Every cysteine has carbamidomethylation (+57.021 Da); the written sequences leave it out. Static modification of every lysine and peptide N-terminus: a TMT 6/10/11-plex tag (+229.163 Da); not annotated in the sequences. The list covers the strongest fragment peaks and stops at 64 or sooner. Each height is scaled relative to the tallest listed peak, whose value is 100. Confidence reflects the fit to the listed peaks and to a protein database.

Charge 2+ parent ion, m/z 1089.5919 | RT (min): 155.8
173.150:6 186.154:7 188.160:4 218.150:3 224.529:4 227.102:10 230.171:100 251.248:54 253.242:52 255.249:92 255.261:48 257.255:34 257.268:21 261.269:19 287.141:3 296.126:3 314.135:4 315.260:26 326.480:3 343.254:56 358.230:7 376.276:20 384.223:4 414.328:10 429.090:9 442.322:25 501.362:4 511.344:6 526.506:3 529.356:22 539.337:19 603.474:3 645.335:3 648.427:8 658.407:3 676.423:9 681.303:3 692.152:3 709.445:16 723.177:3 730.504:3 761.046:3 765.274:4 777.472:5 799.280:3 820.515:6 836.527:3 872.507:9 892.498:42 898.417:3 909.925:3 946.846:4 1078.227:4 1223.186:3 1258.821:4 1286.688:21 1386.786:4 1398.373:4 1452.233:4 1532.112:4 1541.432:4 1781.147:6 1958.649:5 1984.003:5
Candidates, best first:
1) LVSFTDPESTYGLYK, probability 99%
Chemical formula: C96[13C]8H158N18[15N]2O30
Explained intensity: 46%
Bond coverage: 10 of 14
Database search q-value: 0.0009
Organism: Cyprinodon variegatus
Order taken from the database: P7-T10, G12-L13
Fragment matches: intact tag 230.171, int. TDP-H2O 296.126, int. TDP 314.135, a1 315.260, b1 343.254, y1 376.276, a2 414.328, b2 442.322, a3 501.362, b3-H2O 511.344, b3 529.356, y2 539.337, a4 648.427, b4-H2O 658.407, b4 676.423, y4 709.445, b5 777.472, y5 872.507, b6 892.498, y9 1286.688

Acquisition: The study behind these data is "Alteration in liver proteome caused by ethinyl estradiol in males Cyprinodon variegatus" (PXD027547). The sample derives from Cyprinodon variegatus. Sample conditions: run type: fraction series; material: liver; sex: male; TMT mix: 5 ethinyl estradiol 100 ng/L pools and 5 solvent control (DMSO) pools; time: 7 days exposure. Peptides were produced with trypsin as the protease. The mass spectrometer was LTQ Orbitrap Elite.